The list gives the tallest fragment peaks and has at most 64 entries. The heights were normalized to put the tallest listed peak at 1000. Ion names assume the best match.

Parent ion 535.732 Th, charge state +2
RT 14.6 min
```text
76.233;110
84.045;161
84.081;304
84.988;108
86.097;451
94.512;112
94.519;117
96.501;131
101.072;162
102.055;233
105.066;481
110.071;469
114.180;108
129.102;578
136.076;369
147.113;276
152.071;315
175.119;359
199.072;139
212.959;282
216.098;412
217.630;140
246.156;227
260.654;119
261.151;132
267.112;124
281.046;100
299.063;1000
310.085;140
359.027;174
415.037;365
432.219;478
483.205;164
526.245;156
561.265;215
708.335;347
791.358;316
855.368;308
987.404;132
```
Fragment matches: 432.219 (y4); 216.098 (b2); 175.119 (y1); 708.335 (y6); 855.368 (y7); 102.055 (Imm-E); 246.156 (y2); 561.265 (y5); 483.205 (y8-18^2+); 101.072 (Imm-Q); 84.045 (Imm-E-18); 199.072 (b2-17)
Leading candidate: SQM(+15.99)FEGEAR, firm, 99%
Elemental formula: C43H67N13O17S
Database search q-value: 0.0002
Species: Bos taurus
Order taken from the database: S1-Q2, G6-E7

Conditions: Sample from Bos taurus. Sample details: strain: German Holstein; material: kidney cortex and medulla; medium: total mixed ration, 15% crude protein. The protease used was trypsin. The instrument was Q Exactive HF.